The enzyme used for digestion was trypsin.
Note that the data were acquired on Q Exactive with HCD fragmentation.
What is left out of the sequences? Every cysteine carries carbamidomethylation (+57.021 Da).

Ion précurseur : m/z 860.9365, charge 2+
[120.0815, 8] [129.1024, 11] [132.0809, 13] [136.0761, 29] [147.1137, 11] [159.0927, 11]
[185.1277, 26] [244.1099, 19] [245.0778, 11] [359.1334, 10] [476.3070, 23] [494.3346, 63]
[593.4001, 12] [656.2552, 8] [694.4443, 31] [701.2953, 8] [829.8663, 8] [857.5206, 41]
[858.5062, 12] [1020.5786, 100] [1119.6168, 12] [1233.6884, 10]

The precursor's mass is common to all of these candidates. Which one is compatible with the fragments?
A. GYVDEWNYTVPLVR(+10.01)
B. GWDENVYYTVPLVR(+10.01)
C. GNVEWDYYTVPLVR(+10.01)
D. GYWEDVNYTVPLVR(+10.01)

Option B. Matching the b and y ions to the spectrum gives 5 for A, 10 for B, 7 for C and 5 for D.

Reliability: 99%
What each peak is:
  136.08 Imm-Y
  159.09 Imm-W
  185.13 y1
  244.11 b2
  245.08 internal DE
  359.13 b3
  494.33 y4
  593.40 y5
  694.44 y6
  701.30 b6
  857.52 y7
  1020.58 y8
  1233.69 y10